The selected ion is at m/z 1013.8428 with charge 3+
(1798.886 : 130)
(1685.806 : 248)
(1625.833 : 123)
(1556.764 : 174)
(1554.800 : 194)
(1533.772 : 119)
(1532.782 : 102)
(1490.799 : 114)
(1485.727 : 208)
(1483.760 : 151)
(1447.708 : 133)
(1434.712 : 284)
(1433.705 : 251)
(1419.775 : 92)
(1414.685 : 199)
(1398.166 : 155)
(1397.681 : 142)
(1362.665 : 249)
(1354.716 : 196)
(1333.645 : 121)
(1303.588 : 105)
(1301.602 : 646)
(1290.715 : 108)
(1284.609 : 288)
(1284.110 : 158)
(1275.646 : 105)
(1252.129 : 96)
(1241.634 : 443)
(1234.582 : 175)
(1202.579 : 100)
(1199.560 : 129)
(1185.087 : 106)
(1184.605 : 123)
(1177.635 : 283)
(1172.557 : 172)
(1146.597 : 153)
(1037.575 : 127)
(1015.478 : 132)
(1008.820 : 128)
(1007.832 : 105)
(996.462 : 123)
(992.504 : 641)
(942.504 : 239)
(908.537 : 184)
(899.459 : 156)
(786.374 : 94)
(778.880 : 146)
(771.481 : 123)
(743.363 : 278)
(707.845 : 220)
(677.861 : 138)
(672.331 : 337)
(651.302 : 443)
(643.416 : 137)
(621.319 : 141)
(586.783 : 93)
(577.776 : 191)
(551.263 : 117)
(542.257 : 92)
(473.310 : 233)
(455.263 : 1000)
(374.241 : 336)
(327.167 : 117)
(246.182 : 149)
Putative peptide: RLEASDGGLDSAELAAELGM[+15.9949]EHQAVVGAVK
Probability correct: 99%
PTMs: oxidation on M20
Calculated mass: 3038.4979 Da
Precursor error: +2.9 ppm
Intensity explained: 71%
Protein's organism: Homo sapiens
Observed mass: 3038.507 Da
Residues the ladder does not order: R1-D6, D10-S11, G27-A28, V29-K30
Peaks accounted for:
- y2, 246.18
- y4, 374.24
- y5, 473.31
- b11-H2O²⁺, 542.26
- b11²⁺, 551.26
- b12-H2O²⁺, 577.78
- b12²⁺, 586.78
- y12²⁺, 621.32
- y7, 643.42
- b13²⁺, 651.30
- b6, 672.33
- y13²⁺, 677.86
- b14²⁺, 707.85
- b15²⁺, 743.36
- y8, 771.48
- b16²⁺, 778.88
- b8, 786.37
- b9, 899.46
- y9, 908.54
- p-CH4SO³⁺, 992.50
- p-H2O³⁺, 1007.83
- y10, 1037.58
- b12, 1172.56
- y12-CH4SO, 1177.64
- y11, 1184.61
- b24²⁺, 1234.58
- y12, 1241.63
- b25²⁺, 1284.11
- b25²⁺+i, 1284.61
- y13-CH4SO, 1290.72
- b13, 1301.60
- b26²⁺, 1333.65
- y13, 1354.72
- b28²⁺, 1397.68
- b14, 1414.69
- y29-NH3²⁺, 1433.71
- y14, 1483.76
- b15, 1485.73
- y15-CH4SO, 1490.80
- y15, 1554.80
- b16, 1556.76
- y16, 1625.83
- b17, 1685.81
- b18, 1798.89

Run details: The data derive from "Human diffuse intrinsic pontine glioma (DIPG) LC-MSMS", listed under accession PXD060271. Origin (species): Homo sapiens. Experimental condition: material: cells; extract: anti-Flag immunoprecipitation. The digest was prepared with trypsin. Run on Q Exactive HF, fragmented with HCD.